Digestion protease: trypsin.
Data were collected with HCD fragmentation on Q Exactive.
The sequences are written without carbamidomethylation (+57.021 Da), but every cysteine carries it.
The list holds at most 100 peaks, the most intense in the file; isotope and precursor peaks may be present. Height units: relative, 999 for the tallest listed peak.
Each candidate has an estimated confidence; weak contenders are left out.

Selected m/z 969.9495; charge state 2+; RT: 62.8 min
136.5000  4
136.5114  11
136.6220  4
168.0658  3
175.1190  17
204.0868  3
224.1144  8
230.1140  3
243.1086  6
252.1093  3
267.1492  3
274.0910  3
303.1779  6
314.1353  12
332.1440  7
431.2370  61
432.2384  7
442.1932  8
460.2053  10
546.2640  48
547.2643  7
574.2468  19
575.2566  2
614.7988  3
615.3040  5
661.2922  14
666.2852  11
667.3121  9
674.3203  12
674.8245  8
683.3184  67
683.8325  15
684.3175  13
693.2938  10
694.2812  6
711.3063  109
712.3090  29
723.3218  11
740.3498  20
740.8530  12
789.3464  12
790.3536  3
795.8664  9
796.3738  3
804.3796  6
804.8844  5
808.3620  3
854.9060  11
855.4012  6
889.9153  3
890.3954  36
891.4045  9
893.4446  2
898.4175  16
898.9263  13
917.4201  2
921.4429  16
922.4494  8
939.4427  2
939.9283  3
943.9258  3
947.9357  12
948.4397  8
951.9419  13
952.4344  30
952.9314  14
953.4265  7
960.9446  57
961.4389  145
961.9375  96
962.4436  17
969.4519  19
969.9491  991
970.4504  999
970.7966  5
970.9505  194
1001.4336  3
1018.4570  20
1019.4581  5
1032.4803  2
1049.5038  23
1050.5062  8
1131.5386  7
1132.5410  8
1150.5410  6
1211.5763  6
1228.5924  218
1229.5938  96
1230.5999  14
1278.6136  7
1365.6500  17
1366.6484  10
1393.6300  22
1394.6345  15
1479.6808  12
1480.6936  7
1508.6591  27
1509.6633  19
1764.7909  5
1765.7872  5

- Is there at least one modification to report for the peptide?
  Yes, modified as follows: acetylation on the N-terminus.

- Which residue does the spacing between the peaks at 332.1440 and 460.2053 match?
  Observed difference: 128.0613. Matching residue: glutamine (Q). Residue mass: 128.0586.

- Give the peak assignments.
  175.1190 [y1], 303.1779 [y2], 431.2370 [y3], 546.2640 [y4], 661.2922 [y5], 789.3464 [y6], 890.3954 [y7], 1018.4570 [y8], 1131.5386 [y9], 1228.5924 [y10], 614.7988 [y10++], 1365.6500 [y11], 1479.6808 [y12], 740.3498 [y12++], 804.3796 [y13++], 854.9060 [y14++], 898.4175 [y15++], 332.1440 [b3], 460.2053 [b4], 574.2468 [b5], 711.3063 [b6], 808.3620 [b7], 921.4429 [b8], 1049.5038 [b9], 1150.5410 [b10], 1278.6136 [b11], 1393.6300 [b12], 1508.6591 [b13], 1764.7909 [b15], 1001.4336 [y8-NH3], 1211.5763 [y10-NH3], 674.3203 [y11-H2O++], 795.8664 [y13-NH3++], 889.9153 [y15-NH3++], 314.1353 [b3-H2O], 442.1932 [b4-H2O], 693.2938 [b6-H2O], 694.2812 [b6-NH3], 1032.4803 [b9-NH3], 1132.5410 [b10-H2O], 893.4446 [a8], 960.9446 [p-H2O++], 961.4389 [p-NH3++], 969.9491 [p++], 224.1144 [internal NH-CO], 230.1140 [internal TQ], 243.1086 [internal QN], 252.1093 [internal NH], 432.2384 [y3 isotope], 547.2643 [y4 isotope], 674.8245 [y11-H2O++ isotope], 712.3090 [b6 isotope], 740.8530 [y12++ isotope], 790.3536 [y6 isotope], 796.3738 [y13-NH3++ isotope], 804.8844 [y13++ isotope], 855.4012 [y14++ isotope], 891.4045 [y7 isotope], 898.9263 [y15++ isotope], 922.4494 [b8 isotope], 961.9375 [p-NH3++ isotope], 962.4436 [p-NH3++ 2nd isotope], 970.4504 [p++ isotope], 970.9505 [p++ 2nd isotope], 1019.4581 [y8 isotope], 1050.5062 [b9 isotope], 1229.5938 [y10 isotope], 1230.5999 [y10 2nd isotope], 1366.6484 [y11 isotope], 1394.6345 [b12 isotope], 1480.6936 [y12 isotope], 1509.6633 [b13 isotope], 1765.7872 [b15 isotope]

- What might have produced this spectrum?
  1. [+42.0106]-TSTQNHPLQTQDDQQR, 99%

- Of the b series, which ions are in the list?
  b3, b4, b5, b6, b7, b8, b9, b10, b11, b12, b13 and b15.

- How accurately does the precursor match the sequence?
  Calculated m/z: 969.9486; error: +0.9 ppm.

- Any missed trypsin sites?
  No site was missed.

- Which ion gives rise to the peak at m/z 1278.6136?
  The ion observed at m/z 1278.6136 is b11. It represents the first 11 residues (TSTQNHPLQTQ), charge 1+.